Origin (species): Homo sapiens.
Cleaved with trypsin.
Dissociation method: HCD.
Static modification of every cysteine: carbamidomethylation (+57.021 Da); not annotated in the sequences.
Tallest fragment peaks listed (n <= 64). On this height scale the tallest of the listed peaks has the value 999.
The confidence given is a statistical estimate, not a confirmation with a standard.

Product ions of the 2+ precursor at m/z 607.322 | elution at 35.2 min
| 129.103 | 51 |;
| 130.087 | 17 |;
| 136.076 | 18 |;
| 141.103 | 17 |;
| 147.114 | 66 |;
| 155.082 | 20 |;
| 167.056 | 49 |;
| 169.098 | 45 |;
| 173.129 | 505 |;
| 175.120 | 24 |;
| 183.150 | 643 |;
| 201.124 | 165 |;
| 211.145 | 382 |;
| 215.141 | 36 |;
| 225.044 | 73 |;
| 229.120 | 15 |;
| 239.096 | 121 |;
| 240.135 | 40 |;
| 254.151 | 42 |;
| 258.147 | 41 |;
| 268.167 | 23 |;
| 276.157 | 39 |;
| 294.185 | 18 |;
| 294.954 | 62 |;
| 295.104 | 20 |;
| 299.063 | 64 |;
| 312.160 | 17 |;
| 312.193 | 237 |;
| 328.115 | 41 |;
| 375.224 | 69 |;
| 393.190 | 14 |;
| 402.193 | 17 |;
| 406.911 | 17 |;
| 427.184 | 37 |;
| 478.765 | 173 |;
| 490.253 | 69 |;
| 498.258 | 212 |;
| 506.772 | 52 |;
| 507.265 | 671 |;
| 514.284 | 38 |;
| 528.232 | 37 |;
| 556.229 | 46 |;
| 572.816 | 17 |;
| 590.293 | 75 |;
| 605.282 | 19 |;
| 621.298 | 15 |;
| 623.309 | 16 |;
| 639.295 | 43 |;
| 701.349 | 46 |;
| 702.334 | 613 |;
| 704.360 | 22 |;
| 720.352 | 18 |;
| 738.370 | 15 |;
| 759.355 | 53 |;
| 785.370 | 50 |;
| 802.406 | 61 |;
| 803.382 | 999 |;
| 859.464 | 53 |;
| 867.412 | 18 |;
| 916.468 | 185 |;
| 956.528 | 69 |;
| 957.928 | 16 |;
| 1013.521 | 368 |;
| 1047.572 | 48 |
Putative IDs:
  TVPITPDN[Deamidated]VEK: 99%
Mods: deamidation on N8; Calculated monoisotopic mass: 1212.6238 Da; Organism: Homo sapiens; Measured neutral mass: 1212.629 Da; Stretches of unproven order: T1-V2
Fragment annotation: 129.103 -> y1-H2O; 130.087 -> y1-NH3; 147.114 -> y1; 173.129 -> a2; 183.150 -> int(PI-CO); 201.124 -> b2; 211.145 -> int(PI); 215.141 -> int(IT); 229.120 -> int(VE); 258.147 -> y2-H2O; 276.157 -> y2; 294.185 -> int(PIT-H2O); 312.193 -> int(PIT); 328.115 -> int(PDN[Deamidated]); 375.224 -> y3; 393.190 -> y7-H2O++; 402.193 -> y7++; 427.184 -> int(PDN[Deamidated]V); 490.253 -> y4; 498.258 -> y9-H2O++; 507.265 -> y9++; 556.229 -> int(PDN[Deamidated]VE); 605.282 -> y5; 702.334 -> y6; 785.370 -> y7-H2O; 803.382 -> y7; 916.468 -> y8; 1013.521 -> y9